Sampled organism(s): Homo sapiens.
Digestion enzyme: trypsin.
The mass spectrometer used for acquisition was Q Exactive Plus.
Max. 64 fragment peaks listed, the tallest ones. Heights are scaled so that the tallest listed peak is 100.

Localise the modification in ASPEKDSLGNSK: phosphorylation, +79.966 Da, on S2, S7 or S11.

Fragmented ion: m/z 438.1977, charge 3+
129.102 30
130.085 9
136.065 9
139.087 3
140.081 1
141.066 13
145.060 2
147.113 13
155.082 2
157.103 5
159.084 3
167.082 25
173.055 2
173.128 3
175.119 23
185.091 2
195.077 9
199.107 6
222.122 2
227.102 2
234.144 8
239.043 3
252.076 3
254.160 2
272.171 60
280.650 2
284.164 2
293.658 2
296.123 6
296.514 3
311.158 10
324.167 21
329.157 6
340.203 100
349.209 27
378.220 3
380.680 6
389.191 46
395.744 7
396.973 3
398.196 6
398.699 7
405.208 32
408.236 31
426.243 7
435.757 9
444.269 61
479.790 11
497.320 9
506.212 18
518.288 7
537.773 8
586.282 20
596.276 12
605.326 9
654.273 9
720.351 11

Modification site S2, peptide AS(+79.97)PEKDSLGNSK. What is seen for y10(2+) at 537.773, y6 at 605.326 and y7 at 720.351 fits S2 and does not fit S7. The modification must be on S2, not on S11, to fit y4 at 405.208, y6 at 605.326 and y7 at 720.351.

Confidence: firm
Peak labels: y1 at 147.113, y2 at 234.144, y4 at 405.208, y5 at 518.288, y6 at 605.326, y7 at 720.351, y10(2+) at 537.773, b2 at 239.043, y1-18 at 129.102, y1-17 at 130.085, b2-98 at 141.066